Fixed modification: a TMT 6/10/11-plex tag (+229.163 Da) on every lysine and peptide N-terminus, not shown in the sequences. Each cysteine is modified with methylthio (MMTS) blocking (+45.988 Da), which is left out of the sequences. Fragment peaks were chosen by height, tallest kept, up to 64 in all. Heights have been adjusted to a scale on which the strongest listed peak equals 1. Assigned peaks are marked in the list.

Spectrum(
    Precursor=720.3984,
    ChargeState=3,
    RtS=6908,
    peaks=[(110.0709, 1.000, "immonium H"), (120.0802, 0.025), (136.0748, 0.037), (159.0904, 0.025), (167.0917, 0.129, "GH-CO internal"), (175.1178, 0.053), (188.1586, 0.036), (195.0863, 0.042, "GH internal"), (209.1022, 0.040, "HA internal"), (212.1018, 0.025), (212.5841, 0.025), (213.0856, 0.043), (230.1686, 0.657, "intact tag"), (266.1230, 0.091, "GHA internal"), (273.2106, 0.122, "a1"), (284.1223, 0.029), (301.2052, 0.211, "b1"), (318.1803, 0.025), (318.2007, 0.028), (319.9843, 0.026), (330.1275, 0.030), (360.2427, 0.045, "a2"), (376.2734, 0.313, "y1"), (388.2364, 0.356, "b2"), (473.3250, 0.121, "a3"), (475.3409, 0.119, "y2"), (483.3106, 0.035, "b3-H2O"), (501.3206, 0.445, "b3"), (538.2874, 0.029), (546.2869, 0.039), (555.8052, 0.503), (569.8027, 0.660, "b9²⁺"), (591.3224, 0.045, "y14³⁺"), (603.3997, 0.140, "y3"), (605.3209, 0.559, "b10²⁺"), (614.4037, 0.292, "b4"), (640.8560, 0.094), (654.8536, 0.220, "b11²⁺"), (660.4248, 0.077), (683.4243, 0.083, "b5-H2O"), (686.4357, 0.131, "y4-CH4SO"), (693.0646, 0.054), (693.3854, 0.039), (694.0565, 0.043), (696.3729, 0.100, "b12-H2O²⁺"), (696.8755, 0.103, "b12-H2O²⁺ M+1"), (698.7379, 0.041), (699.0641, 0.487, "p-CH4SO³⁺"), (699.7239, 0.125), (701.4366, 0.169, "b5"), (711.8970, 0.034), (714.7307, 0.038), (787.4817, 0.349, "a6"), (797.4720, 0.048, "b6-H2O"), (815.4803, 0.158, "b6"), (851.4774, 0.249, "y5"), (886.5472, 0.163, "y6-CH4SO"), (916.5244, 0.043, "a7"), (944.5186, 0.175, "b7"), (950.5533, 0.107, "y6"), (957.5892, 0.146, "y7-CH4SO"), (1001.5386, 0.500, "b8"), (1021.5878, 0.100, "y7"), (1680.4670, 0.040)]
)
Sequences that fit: {"ASLLSNEGHAVTM[+15.9949]QVK": 0.99}
Molecular formula: C87[13C]8H161N23[15N]2O29S | Share of listed intensity explained: 85% | Bonds covered: 14 of 15

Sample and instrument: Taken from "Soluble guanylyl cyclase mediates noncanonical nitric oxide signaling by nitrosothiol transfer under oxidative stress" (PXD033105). The study covers Mus musculus and Rattus norvegicus. The protease here was trypsin. Note that the instrument was Q Exactive HF.